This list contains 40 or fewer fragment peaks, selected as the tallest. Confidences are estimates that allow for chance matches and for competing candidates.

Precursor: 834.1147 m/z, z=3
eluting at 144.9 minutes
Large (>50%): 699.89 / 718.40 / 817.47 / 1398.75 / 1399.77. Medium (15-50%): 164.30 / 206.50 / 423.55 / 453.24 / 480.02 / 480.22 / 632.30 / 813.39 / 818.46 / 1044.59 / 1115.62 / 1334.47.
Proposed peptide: AVNSVASTTGTLPWANLVSILEEK
Estimated confidence: 60%
Other candidates: none found
Measured neutral mass: 2499.322 Da
Peaks accounted for: 718.40: y(6) | 817.47: y(7) +V | 1044.59: y(9) +NL | 1115.62: y(10) +A | 1398.75: y(12) +PW | 699.89: y(12)(2+) | 453.24: b(5)-18

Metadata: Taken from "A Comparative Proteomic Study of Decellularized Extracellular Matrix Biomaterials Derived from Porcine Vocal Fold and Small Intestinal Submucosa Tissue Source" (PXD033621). Sample source (organism): Sus scrofa. Sample details: material: vocal fold; treatment: decellularized. Proteins were cut into peptides with trypsin. The spectra were recorded on Orbitrap Fusion.